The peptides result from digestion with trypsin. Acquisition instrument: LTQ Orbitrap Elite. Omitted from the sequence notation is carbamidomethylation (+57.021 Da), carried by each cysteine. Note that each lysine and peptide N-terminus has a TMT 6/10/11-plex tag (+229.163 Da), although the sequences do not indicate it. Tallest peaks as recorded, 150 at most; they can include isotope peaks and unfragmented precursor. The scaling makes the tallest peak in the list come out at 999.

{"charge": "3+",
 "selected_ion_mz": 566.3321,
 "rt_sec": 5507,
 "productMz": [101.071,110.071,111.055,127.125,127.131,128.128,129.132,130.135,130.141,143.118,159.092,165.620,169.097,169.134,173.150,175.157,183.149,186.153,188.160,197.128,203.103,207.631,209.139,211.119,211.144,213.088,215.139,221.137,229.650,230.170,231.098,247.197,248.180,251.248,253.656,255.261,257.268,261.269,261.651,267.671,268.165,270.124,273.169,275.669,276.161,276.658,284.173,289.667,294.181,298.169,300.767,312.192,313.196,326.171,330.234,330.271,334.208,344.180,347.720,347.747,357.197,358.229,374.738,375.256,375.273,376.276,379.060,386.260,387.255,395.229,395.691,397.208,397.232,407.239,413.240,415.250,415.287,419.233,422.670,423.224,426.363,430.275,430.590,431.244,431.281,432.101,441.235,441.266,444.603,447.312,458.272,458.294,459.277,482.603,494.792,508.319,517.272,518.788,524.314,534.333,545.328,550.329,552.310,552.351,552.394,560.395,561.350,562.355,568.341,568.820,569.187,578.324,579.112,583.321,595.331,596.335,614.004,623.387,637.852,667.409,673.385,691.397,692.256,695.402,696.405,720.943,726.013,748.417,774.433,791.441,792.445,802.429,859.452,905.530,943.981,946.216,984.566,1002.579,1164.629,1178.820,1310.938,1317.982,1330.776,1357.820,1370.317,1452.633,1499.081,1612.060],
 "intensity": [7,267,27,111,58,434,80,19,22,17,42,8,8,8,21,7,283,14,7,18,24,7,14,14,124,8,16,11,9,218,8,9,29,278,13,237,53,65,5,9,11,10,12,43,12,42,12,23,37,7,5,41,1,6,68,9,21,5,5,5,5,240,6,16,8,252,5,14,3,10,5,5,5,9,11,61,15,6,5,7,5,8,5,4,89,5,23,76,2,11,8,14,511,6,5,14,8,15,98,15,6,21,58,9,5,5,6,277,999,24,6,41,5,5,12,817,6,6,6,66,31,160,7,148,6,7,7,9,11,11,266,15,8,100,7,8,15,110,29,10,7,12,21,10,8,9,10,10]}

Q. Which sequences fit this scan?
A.
1) QTHVPLTEWK (99%)

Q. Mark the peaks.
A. [(376.276, "y1"), (562.355, "y2"), (691.397, "y3"), (1002.579, "y6"), (358.229, "b1"), (459.277, "b2"), (596.335, "b3"), (695.402, "b4"), (545.328, "y2-NH3"), (273.169, "y2-NH3++"), (673.385, "y3-H2O"), (774.433, "y4-H2O"), (984.566, "y6-H2O"), (441.266, "b2-H2O"), (578.324, "b3-H2O"), (289.667, "b3-H2O++"), (494.792, "b7-H2O++"), (330.234, "a1"), (431.281, "a2"), (568.341, "a3"), (667.409, "a4"), (169.134, "int VP-CO"), (183.149, "int PL-CO"), (197.128, "int VP"), (203.103, "int TE-CO"), (211.144, "int PL"), (213.088, "int TE-H2O"), (215.139, "int LT"), (231.098, "int TE"), (294.181, "int PLT-H2O"), (312.192, "int PLT"), (326.171, "int LTE-H2O"), (344.180, "int LTE"), (441.235, "int PLTE"), (101.071, "Imm-Q"), (110.071, "Imm-H"), (159.092, "Imm-W"), (230.170, "whole tag"), (127.125, "reporter"), (127.131, "reporter"), (128.128, "reporter"), (129.132, "reporter"), (130.135, "reporter"), (130.141, "reporter"), (313.196, "int PLT M+1"), (696.405, "b4 M+1")]

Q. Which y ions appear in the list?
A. y1, y2, y3 and y6.

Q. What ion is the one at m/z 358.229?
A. The ion observed at m/z 358.229 is b1. It represents the first residue (Q), charge 1+.

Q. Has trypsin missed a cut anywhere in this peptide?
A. Zero missed sites.

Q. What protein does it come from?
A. Multifunctional fusion protein (A0A3Q2EDG7), residues 542 to 551 (shared; other genes: 1).